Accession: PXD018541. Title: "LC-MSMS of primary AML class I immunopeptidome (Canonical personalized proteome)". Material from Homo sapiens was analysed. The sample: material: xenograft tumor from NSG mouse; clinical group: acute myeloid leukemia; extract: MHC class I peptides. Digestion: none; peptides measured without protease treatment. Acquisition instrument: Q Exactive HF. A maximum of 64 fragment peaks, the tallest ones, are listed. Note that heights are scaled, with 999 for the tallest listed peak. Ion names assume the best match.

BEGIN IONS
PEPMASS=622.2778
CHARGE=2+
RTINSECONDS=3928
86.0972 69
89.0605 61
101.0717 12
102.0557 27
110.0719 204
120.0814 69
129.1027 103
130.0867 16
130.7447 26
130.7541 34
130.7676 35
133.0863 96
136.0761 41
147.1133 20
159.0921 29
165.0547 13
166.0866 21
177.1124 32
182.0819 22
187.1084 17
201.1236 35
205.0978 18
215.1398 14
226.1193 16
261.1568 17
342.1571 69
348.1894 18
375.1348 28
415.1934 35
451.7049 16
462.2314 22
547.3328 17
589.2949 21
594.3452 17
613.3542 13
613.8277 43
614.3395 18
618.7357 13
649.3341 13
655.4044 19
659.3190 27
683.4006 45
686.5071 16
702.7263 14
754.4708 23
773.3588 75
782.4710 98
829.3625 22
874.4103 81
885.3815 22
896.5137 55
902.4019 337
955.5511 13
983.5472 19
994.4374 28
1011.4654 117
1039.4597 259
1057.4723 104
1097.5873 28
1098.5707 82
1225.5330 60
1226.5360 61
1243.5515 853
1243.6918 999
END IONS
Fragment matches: y1 +W at 205.0978; y2 +H at 342.1571; y6 at 829.3625; b3 +REE at 415.1934; b5 +PF at 659.3190; b6 +N at 773.3588; b7 +E at 902.4019; b7^2 at 451.7049; b8 +H at 1039.4597; b7-NH3 at 885.3815; a7 at 874.4103; a8 at 1011.4654; parent at 1243.5515; immonium E at 102.0557; immonium H at 110.0719; immonium F at 120.0814; immonium W at 159.0921
Proposed sequence: REEPFNEHW - very strong, 99%
Modified residues: none
Elemental formula: C56H74N16O17
Theoretical neutral mass: 1242.5418 Da
Explained intensity: 47%
Backbone bonds with an ion: 5 of 8
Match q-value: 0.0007